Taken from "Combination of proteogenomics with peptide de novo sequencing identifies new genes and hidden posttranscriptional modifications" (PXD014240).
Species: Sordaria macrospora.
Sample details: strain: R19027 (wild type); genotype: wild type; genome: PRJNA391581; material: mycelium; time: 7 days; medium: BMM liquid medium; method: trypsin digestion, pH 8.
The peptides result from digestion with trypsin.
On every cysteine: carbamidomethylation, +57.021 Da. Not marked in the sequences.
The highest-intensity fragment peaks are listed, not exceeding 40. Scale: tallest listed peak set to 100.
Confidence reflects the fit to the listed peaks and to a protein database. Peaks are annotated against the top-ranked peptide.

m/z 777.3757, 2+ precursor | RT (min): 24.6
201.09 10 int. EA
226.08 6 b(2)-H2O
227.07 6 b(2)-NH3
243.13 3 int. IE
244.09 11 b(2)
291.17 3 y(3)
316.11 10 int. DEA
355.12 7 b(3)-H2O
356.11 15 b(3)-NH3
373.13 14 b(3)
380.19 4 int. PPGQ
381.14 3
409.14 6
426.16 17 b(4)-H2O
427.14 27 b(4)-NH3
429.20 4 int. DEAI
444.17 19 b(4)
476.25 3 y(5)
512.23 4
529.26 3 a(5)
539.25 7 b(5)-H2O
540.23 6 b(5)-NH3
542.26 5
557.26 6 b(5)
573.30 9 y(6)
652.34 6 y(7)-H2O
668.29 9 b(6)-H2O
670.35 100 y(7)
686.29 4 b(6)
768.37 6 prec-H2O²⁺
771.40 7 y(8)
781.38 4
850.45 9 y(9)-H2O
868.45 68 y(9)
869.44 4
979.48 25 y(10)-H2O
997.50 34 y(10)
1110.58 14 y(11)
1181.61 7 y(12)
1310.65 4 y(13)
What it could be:
#1 QDEAIEPTPPGQSGK (confident, 99%)
Modifications: none; Chemical formula: C65H104N18O26; Calculated monoisotopic mass: 1552.7369 Da; Matched intensity: 95%; Protein match: 5'-nucleotidase (SMACR_07294, A0A8S8ZNS7); Precursor neutral mass: 1552.737 Da; Residues the ladder does not order: Q1-D2, G11-Q12, S13-K15